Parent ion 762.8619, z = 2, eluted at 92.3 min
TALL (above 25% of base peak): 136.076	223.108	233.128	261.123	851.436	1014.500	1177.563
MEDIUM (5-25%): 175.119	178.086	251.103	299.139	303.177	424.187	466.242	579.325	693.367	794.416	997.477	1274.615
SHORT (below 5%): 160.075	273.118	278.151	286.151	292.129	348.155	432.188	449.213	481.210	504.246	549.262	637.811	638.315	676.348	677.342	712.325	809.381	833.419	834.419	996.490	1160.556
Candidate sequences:
#1 SYPYYGTNLYQR	high
Elemental formula: C71H97N17O21
Mass error: +3.1 ppm
Taxon: Homo sapiens
Neutral mass: 1523.709 Da
Order taken from the database: S1-Y2
Ion assignments: 136.076 = Y immonium, 175.119 = y1, 223.108 = a2, 233.128 = int. YP-CO, 251.103 = b2, 261.123 = int. YP, 273.118 = int. GTN, 286.151 = y2-NH3, 292.129 = int. YQ, 303.177 = y2, 348.155 = b3, 424.187 = int. YPY, 449.213 = y3-NH3, 466.242 = y3, 481.210 = int. PYYG, 579.325 = y4, 637.811 = y10^2+, 638.315 = y10^2+ isotope, 693.367 = y5, 794.416 = y6, 833.419 = y7-H2O, 851.436 = y7, 996.490 = y8-H2O, 997.477 = y8-NH3, 1014.500 = y8, 1177.563 = y9, 1274.615 = y10

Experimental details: This one is from Homo sapiens. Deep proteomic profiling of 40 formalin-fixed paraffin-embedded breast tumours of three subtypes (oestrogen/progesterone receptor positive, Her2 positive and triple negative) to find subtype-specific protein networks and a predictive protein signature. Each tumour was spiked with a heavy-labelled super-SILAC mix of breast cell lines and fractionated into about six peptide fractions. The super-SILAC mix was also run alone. Ion dissociation was performed by HCD.